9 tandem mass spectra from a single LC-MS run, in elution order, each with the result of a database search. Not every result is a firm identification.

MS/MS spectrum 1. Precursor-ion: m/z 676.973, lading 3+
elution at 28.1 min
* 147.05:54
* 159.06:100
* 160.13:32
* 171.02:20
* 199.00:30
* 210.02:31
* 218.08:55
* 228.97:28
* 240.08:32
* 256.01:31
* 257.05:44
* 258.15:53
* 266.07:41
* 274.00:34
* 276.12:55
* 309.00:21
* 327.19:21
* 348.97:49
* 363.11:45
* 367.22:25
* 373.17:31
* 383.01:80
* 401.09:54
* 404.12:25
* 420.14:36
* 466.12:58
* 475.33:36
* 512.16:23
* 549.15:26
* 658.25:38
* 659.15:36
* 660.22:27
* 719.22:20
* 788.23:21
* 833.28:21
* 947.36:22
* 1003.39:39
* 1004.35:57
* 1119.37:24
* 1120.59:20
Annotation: y1 +K (147.05), y2 +A (218.08), y3 +W (404.12), y4 +A (475.33), y6 +DE (719.22), y7 +N (833.28), y8 +N (947.36), y9 +G (1004.35), y10 +N[Deamidated] (1119.37), b2 +HQ (266.07), b3 +T (367.22), b4 +V (466.12), b5-H2O (549.15), imm. W (159.06)
Best match: HQTVTQNTN[Deamidated]GNNDEAWAK
ID confidence: 0.95
Molecular formula: C83H125N27O33
Calculated mass: 2027.8933 Da

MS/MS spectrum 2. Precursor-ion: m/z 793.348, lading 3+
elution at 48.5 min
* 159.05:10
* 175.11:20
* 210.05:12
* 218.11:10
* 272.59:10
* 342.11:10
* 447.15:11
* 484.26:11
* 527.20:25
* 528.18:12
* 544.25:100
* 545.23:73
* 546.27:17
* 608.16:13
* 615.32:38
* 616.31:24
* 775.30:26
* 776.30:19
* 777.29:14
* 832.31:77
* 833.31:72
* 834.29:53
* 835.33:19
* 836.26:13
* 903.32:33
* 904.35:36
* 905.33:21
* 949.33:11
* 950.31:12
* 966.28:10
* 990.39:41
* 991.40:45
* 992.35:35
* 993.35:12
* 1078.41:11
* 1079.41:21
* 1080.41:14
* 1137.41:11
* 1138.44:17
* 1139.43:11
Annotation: y1 +R (175.11), y4 +GSQ (447.15), y5 +P (544.25), y5++ (272.59), y6 +A (615.32), y7 +C[Carbamidomethyl] (775.30), y8 +G (832.31), y9 +A (903.32), y10 +S (990.39), y11 +F (1137.41), b3 +INN (342.11), b7 (949.33), b8 +E (1078.41), b16++ (966.28), y5-NH3 (527.20), b2-H2O (210.05)
Best match: INNC[Carbamidomethyl]KFD[Carbamidomethyl]EYFSAGC[Carbamidomethyl]APGSQR
ID confidence: 0.30
Alternative assignments: [Carbamidomethyl]-INNC[Carbamidomethyl]KFDEYFSAGC[Carbamidomethyl]APGSQR (0.20); INNC[Carbamidomethyl]K[Carbamidomethyl]FDEYFSAGC[Carbamidomethyl]APGSQR (0.10); INNC[Carbamidomethyl]KFDE[Carbamidomethyl]YFSAGC[Carbamidomethyl]APGSQR (0.10)

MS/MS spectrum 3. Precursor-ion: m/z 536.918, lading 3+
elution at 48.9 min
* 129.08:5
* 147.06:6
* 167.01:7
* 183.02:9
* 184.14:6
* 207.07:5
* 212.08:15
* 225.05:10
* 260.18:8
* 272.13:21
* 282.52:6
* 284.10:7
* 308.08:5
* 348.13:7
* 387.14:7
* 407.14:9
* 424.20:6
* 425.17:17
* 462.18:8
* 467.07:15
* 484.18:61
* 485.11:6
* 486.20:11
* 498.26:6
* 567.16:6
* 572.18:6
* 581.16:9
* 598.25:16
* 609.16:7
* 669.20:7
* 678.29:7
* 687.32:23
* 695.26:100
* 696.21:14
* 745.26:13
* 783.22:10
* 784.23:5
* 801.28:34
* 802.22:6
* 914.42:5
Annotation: y2 +D[Dehydrated]R (272.13), y3 +D (387.14), y4 +P (484.18), y5 +N (598.25), y6 +P (695.26), y6++ (348.13), y8++ +NL (462.18), b2 +HS (225.05), b4 +TV (425.17), b5 +F (572.18), b6 +D (687.32), b7 +N (801.28), b8 +L (914.42), y4-NH3 (467.07), y5-NH3 (581.16), y6-NH3 (678.29), b2-H2O (207.07), b3-H2O (308.08), b4-H2O (407.14), b7-H2O (783.22), y4 M+1 (485.11), y6 M+1 (696.21), b7-H2O M+1 (784.23), b7 M+1 (802.22)
Best match: HSTVFDNLPNPDD[Dehydrated]R
ID confidence: 0.75
Alternative assignments: HSTVFDNLPNPD[Dehydrated]DR (0.10)

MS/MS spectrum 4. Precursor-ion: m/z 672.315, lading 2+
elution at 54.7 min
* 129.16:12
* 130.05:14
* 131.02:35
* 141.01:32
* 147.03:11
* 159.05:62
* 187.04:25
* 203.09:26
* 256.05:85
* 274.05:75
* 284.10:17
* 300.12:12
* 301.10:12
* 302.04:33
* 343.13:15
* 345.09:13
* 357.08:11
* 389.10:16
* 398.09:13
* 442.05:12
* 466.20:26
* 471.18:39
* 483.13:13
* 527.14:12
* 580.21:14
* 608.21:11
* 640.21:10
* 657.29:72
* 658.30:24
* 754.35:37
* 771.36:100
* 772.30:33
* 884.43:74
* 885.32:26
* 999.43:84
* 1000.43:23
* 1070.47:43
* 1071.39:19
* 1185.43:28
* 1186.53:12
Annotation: y1 +K (147.03), y3 +N[Ammonia-loss]L (357.08), y4 +N (471.18), y5 +W (657.29), y6 +N (771.36), y7 +L (884.43), y8 +D (999.43), y9 +A (1070.47), y10 +D (1185.43), b3 +ASD (274.05), b4 +A (345.09), y1-NH3 (130.05), y5-NH3 (640.21), y6-NH3 (754.35), b2-H2O (141.01), b3-H2O (256.05), b5-H2O (442.05), a2 (131.02), y5 M+1 (658.30), y6 M+1 (772.30), y7 M+1 (885.32), y8 M+1 (1000.43), y9 M+1 (1071.39), y10 M+1 (1186.53)
Best match: ASDADLNWNN[Ammonia-loss]LK
ID confidence: 0.50
Alternative assignments: ASDADLNWN[Ammonia-loss]NLK (0.20)

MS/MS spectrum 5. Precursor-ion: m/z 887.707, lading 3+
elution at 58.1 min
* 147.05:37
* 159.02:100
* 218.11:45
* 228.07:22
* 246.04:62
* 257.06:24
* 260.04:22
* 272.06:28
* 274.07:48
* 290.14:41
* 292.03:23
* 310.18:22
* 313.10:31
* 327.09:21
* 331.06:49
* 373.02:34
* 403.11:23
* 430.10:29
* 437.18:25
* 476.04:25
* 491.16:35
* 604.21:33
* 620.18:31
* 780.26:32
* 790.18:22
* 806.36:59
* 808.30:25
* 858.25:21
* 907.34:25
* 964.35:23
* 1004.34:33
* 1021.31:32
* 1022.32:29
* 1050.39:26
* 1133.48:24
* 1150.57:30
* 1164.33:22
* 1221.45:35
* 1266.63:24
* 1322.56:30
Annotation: y1 +K (147.05), y2 +A (218.11), y4 +C[Carbamidomethyl]I (491.16), y5 +E (620.18), y6 +E[Carbamidomethyl] (806.36), y7 +T (907.34), y9 +EN (1150.57), y10 +A (1221.45), y11 +T (1322.56), b2 +WS (274.07), b3 +G (331.06), b8 (808.30), b10 +IE (1050.39), y8-NH3 (1004.34), y9-NH3 (1133.48), b2-NH3 (257.06), b8-H2O (790.18), a2 (246.04), a8 (780.26), b3-H2O or y3-H2O (313.10), y8 or b18++ (1021.31), imm. W (159.02)
Best match: WSGFSDGAIEC[Carbamidomethyl]ETAENTE[Carbamidomethyl]EC[Carbamidomethyl]IAK
ID confidence: 0.65
Alternative assignments: WSGFSDGAIEC[Carbamidomethyl]ETAENTEE[Carbamidomethyl]C[Carbamidomethyl]IAK (0.05)

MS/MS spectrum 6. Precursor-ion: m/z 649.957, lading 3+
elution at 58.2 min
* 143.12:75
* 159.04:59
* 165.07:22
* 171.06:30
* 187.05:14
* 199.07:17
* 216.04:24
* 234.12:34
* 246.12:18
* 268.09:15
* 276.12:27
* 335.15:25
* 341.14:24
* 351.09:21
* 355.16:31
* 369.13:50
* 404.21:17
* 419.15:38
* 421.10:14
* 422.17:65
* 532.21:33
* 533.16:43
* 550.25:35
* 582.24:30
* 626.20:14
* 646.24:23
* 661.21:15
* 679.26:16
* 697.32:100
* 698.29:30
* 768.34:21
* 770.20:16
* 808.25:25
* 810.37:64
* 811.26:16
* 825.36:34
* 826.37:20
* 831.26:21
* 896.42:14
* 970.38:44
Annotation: y2 +SK (234.12), y3 +T (335.15), y4 +S (422.17), y5 +Q (550.25), y5++ (276.12), y6 +F (697.32), y7 +L (810.37), y8 +C[Carbamidomethyl] (970.38), b2 +AV (171.06), b4 +TD[Dehydrated] (369.13), b8 (831.26), b11++ +FC[Carbamidomethyl]L (626.20), y2-H2O (216.04), y4-H2O (404.21), y6-H2O (679.26), b4-H2O (351.09), a2 (143.12), a4 (341.14), y6 M+1 (698.29), y7 M+1 (811.26)
Best match: AVTD[Dehydrated]C[Carbamidomethyl]TSNFC[Carbamidomethyl]LFQSTSK
ID confidence: 0.65
Alternative assignments: AVT[Dehydrated]DC[Carbamidomethyl]TSNFC[Carbamidomethyl]LFQSTSK (0.15); AVTDC[Carbamidomethyl]TS[Dehydrated]NFC[Carbamidomethyl]LFQSTSK (0.05); AVTDC[Carbamidomethyl]T[Dehydrated]SNFC[Carbamidomethyl]LFQSTSK (0.05)

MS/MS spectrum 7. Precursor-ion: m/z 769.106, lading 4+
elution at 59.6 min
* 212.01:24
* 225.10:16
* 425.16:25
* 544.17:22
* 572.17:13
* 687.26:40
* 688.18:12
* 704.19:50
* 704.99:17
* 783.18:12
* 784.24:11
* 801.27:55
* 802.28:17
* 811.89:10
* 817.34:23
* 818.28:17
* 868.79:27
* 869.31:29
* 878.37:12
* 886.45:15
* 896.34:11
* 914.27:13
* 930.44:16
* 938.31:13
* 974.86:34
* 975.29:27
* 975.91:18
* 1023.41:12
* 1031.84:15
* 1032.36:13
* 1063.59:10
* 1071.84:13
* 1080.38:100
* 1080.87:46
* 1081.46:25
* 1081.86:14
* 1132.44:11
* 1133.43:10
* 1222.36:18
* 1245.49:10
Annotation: y5 (544.17), y6 +C[Carbamidomethyl] (704.19), y7 +L (817.34), y8 +L (930.44), y13++ (811.89), y16++ +PDD (974.86), y17++ +N (1031.84), y18++ +P (1080.38), b2 +HS (225.10), b4 +TV (425.16), b5 +F (572.17), b6 +D (687.26), b7 +N (801.27), b8 +L (914.27), b7-H2O (783.18), b8-H2O (896.34), b18-H2O++ (1063.59), y14++ or b15++ (868.79), y17-NH3++ or y17-H2O++ (1023.41), b6 M+1 (688.18), y6 M+1 (704.99), b7 M+1 (802.28)
Best match: HSTVFDNLPNPDDRKDYELLC[Carbamidomethyl]GD[Dehydrated]NTR
ID confidence: 0.70
Alternative assignments: HSTVFDNLPNPDDRKDYELLC[Carbamidomethyl]GDNT[Dehydrated]R (0.15)

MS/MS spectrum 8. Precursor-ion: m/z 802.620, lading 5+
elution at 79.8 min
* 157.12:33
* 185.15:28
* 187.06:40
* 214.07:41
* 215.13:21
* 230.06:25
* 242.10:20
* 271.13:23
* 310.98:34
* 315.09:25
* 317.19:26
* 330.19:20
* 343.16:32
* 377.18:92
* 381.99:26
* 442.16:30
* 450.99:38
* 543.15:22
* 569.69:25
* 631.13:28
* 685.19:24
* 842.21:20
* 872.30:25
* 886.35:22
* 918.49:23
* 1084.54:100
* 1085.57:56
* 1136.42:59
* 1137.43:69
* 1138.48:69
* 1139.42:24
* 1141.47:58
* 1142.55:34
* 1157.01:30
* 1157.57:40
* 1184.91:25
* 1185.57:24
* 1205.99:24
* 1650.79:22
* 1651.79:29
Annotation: -
Best match: unidentified

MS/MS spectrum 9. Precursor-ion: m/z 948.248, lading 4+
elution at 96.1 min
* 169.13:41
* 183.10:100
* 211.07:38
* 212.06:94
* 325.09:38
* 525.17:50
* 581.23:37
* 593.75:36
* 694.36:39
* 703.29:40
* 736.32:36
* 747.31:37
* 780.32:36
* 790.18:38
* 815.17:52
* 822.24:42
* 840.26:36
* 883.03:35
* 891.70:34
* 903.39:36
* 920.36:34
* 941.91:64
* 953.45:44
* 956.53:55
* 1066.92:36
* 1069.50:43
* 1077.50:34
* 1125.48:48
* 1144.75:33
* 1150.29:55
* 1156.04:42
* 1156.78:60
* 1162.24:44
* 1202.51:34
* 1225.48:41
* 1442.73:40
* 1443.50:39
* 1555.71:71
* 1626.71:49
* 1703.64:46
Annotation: y6 (703.29), y7 +H (840.26), y8 +I (953.45), y10 +TA (1125.48), y13 +TTD (1442.73), y14 +L (1555.71), y15 +A (1626.71), y22+++ (822.24), y31+++ (1156.04), b2 +[Carbamyl]-AP (212.06), b3 +L (325.09), b22++ (1225.48)
Best match: [Carbamyl]-APLPNLEALHQVEIELSEHALTTDTAIHTDNLLK
ID confidence: 0.25

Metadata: Proteins were subjected to digestion with trypsin. The experiment used HCD for fragmentation. The fragment scans are low resolution (about ±0.5 m/z).